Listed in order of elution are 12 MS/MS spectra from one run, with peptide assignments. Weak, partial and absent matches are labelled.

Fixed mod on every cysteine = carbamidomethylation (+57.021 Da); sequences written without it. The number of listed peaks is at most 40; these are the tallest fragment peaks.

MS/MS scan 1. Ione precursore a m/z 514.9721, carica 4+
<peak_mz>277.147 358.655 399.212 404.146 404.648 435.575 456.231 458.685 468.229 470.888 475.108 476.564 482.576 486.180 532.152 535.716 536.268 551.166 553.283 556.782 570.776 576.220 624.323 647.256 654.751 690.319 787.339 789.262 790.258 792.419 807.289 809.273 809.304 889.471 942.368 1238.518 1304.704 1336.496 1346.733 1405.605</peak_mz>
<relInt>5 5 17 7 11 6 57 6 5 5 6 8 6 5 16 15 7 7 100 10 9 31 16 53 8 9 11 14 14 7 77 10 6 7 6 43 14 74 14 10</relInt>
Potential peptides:
  HASSS(ph)PES(ph)PKPAPAPGSHR	25%
  HAS(ph)SS(ph)PESPKPAPAPGSHR	20%
  HAS(ph)SSPES(ph)PKPAPAPGSHR	15%
  HASS(ph)S(ph)PESPKPAPAPGSHR	15%
Too few site-determining ions to place the modification firmly.
Observed mass: 2055.859 Da
Explained peaks under the best match:
* 277.147 = y5(2+)
* 399.212 = y3
* 456.231 = y4
* 470.888 = y13(3+)
* 532.152 = b5-H2O
* 535.716 = b10-H3PO4(2+)
* 553.283 = y5
* 624.323 = y6
* 792.419 = y8
* 889.471 = y9
* 1238.518 = b12-H3PO4
* 1336.496 = b12

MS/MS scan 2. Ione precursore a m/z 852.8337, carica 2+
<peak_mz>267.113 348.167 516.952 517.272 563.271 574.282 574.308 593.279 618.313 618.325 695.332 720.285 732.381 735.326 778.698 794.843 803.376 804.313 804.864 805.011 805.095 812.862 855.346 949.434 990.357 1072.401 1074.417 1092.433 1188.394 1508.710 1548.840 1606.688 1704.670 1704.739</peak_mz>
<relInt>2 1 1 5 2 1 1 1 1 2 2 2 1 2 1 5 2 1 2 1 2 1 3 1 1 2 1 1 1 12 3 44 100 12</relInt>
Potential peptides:
  HEVS(ph)ASTQS(ph)TPASSR	20%
  HEVS(ph)AS(ph)TQSTPASSR	15%
  HEVS(ph)AST(ph)QSTPASSR	15%
  HEVSAS(ph)TQS(ph)TPASSR	10%
Too few site-determining ions to place the modification firmly.
Observed mass: 1703.653 Da
Explained peaks under the best match:
* 267.113 = b2
* 348.167 = b3-H2O
* 517.272 = y5
* 593.279 = b6-H3PO4
* 618.325 = y6
* 735.326 = y14-H3PO4(2+)
* 1188.394 = b10
* 1704.670 = p

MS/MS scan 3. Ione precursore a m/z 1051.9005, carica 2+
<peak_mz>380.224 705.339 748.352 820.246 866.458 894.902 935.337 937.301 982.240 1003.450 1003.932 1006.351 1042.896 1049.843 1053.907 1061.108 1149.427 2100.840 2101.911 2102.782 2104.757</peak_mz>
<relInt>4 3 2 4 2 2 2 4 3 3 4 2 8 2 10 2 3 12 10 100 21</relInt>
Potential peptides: no peptide assigned
Observed mass: 2101.786 Da

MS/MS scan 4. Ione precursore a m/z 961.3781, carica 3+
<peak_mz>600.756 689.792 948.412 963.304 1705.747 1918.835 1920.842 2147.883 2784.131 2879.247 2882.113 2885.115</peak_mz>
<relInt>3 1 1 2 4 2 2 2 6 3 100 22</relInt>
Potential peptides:
  FTGS(ph)FDDDPDPHRDPY(ph)GEEVDRR	35%
  FT(ph)GSFDDDPDPHRDPY(ph)GEEVDRR	25%
Too few site-determining ions to place the modification firmly.
Observed mass: 2881.112 Da
Explained peaks under the best match:
* 600.756 = y9(2+)
* 1705.747 = y13
* 2147.883 = y17
* 2882.113 = p

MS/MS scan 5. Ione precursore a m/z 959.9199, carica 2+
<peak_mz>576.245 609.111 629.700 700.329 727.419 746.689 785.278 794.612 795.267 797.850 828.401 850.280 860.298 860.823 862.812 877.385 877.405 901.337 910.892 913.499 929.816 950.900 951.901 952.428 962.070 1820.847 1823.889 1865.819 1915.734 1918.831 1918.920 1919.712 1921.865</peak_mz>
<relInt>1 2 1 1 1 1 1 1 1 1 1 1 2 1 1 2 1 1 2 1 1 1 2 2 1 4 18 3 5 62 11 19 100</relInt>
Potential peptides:
  FSEPNTYIDGLPS(ph)QDR	30%
Observed mass: 1917.825 Da
Explained peaks:
* 877.385 = y15-H2O(2+)
* 950.900 = p-H2O(2+)
* 952.428 = b8
* 1918.831 = p

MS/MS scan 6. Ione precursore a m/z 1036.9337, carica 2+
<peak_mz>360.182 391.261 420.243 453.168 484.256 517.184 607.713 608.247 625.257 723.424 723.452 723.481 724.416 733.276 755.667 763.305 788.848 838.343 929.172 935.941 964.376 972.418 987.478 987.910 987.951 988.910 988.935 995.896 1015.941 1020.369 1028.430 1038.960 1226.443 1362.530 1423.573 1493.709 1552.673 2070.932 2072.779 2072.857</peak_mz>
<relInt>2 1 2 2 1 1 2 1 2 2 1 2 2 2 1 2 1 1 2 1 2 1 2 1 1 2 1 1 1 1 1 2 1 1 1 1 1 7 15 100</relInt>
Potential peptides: unknown
Observed mass: 2071.853 Da

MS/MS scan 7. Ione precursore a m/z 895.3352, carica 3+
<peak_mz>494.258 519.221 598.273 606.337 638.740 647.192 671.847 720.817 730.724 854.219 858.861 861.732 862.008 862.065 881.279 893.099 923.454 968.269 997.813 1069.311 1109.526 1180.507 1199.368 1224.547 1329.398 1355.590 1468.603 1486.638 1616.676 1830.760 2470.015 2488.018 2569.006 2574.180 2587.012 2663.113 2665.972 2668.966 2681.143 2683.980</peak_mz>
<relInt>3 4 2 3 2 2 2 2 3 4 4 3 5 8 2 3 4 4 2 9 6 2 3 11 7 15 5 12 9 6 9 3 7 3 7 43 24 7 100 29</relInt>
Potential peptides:
  QQHVISTEEGDMMETNS(ph)T(ph)DDEK	90%
Explained intensity: 33%
Source protein: Histone deacetylase complex subunit SAP130 (SAP130, Q9H0E3)
Position in protein: 839-860
Observed mass: 2682.984 Da
Explained peaks:
* 606.337 = b5
* 730.724 = y11(2+)
* 854.219 = y6
* 858.861 = b15(2+)
* 881.279 = y14(2+)
* 923.454 = b8
* 968.269 = y7
* 1069.311 = y8
* 1109.526 = b10
* 1224.547 = b11
* 1329.398 = y10
* 1355.590 = b12
* 1468.603 = b13-H2O
* 1486.638 = b13
* 1830.760 = b16
* 2683.980 = p

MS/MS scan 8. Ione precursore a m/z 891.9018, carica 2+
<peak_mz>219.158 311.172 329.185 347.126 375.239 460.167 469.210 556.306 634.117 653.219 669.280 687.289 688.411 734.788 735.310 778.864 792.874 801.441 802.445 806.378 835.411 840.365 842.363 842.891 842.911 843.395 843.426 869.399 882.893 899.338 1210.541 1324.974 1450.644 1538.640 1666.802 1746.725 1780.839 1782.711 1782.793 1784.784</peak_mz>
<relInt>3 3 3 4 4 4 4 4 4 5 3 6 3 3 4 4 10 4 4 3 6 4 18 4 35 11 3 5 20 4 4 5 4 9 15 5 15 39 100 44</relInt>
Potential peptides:
  NLTEDNS(ph)QNQDLIAK	90%
Explained intensity: 44%
Source protein: Ataxin-10 (ATXN10, Q9UBB4)
Position in protein: 424-438
Observed mass: 1781.789 Da
Explained peaks:
* 311.172 = b3-H2O
* 329.185 = b3
* 460.167 = internal TEDN
* 669.280 = b6-H2O
* 687.289 = b6
* 801.441 = y7
* 842.911 = p-H3PO4(2+)
* 882.893 = p-H2O(2+)
* 1210.541 = y10
* 1538.640 = y13-NH3
* 1782.793 = p

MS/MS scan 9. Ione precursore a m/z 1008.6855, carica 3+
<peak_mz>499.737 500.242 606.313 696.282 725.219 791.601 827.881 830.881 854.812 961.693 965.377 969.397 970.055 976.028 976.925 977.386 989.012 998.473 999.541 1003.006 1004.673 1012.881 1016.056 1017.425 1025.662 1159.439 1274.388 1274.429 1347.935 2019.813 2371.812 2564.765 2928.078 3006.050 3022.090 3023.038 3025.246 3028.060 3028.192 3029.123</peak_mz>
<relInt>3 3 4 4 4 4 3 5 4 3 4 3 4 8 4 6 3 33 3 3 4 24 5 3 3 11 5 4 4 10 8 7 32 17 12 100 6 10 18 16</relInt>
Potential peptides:
  DATCNCDYNCQHY(ph)MECCPDFKR	55%
Observed mass: 3023.035 Da
Explained peaks:
* 976.028 = p-H3PO4(3+)
* 1003.006 = p-NH3(3+)
* 1012.881 = y14(2+)
* 1274.388 = b10

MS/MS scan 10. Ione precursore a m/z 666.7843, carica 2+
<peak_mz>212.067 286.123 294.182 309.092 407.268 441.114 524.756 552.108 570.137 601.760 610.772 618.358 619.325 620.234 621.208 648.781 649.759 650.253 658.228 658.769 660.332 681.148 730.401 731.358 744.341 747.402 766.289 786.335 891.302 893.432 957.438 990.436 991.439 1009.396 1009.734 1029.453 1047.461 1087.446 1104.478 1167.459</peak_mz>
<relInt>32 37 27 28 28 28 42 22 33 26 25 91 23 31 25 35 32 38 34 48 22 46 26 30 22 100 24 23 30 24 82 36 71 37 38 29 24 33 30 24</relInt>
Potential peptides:
  NNNY(ph)EPNLFK	99%
Explained intensity: 26%
Source protein: Breast cancer type 2 susceptibility protein (BRCA2, P51587)
Position in protein: 54-63
Observed mass: 1331.554 Da
Explained peaks:
* 212.067 = b2-NH3
* 294.182 = y2
* 407.268 = y3
* 618.358 = y5
* 747.402 = y6
* 990.436 = y7
* 1087.446 = y8-NH3
* 1104.478 = y8

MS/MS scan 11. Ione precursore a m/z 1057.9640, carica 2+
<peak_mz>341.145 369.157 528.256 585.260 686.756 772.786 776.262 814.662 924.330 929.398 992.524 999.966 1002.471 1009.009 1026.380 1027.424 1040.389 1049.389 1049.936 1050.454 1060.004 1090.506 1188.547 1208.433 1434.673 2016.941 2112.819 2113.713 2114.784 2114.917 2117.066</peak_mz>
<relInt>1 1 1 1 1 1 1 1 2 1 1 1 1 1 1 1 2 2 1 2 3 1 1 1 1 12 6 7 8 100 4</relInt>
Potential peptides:
  SPSGGAAGPLLT(ph)PSQSLDGS(ph)R	15%
  SPSGGAAGPLLT(ph)PSQS(ph)LDGSR	10%
  SPSGGAAGPLLT(ph)PS(ph)QSLDGSR	10%
  S(ph)PSGGAAGPLLT(ph)PSQSLDGSR	5%
Too few site-determining ions to place the modification firmly.
Observed mass: 2113.913 Da
Explained peaks under the best match:
* 585.260 = b8
* 2114.917 = p

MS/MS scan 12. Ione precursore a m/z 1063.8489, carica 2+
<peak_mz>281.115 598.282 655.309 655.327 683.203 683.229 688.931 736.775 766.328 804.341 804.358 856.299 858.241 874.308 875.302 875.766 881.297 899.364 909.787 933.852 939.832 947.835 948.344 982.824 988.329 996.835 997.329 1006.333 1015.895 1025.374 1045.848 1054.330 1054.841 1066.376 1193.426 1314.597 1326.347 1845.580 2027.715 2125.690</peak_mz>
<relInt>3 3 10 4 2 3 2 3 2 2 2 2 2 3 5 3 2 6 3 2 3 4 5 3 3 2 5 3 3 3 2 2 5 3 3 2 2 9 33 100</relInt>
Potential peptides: not identified
Observed mass: 2125.683 Da

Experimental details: Sample organism: Homo sapiens. The sample: strain: HEK293T; material: cell lysate; extract: TiO2 phosphopeptide enrichment. The peptides come from proteins digested with trypsin.